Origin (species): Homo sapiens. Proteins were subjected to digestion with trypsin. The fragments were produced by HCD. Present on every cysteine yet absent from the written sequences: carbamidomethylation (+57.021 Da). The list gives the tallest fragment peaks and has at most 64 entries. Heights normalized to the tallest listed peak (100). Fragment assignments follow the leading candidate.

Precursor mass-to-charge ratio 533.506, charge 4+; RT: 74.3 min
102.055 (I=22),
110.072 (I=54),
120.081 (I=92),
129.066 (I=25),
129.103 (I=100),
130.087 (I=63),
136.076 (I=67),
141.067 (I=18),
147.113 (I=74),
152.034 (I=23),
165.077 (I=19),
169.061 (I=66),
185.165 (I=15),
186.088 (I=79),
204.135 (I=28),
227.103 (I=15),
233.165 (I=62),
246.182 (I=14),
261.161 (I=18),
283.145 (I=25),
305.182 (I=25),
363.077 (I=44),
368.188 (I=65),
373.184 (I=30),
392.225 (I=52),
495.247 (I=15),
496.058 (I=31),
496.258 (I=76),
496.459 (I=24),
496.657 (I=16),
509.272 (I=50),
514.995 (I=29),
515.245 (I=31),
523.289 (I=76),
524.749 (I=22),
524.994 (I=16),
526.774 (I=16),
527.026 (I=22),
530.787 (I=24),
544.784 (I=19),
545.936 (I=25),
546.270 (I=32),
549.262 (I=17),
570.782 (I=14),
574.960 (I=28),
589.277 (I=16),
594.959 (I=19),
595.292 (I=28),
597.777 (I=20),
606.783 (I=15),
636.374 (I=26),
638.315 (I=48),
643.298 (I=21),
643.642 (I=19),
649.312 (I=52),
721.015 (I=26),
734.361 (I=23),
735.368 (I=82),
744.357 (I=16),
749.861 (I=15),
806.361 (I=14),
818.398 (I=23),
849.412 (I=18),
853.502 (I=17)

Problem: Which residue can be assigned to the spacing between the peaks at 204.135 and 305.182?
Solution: Gap: 101.047 | Match: threonine (T) | Residue mass: 101.048

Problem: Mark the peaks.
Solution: 147.11 y1+, 204.14 y2+, 305.18 y3+, 509.27 y5+, 638.32 y6+, 735.37 y7+, 368.19 y7++, 849.41 y8+, 818.40 y14++, 545.94 y14+++, 594.96 y15+++, 649.31 y16+++, 186.09 b2+, 643.30 b16+++, 129.10 y1-H2O+, 130.09 y1-NH3+, 169.06 b2-NH3+, 227.10 int. PE, 102.06 Imm-E, 110.07 Imm-H, 120.08 Imm-F, 136.08 Imm-Y, 546.27 y14+++ isotope, 595.29 y15+++ isotope

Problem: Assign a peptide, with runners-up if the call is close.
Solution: GQYFHSRDYKNPEGFTGK (prob. 99%)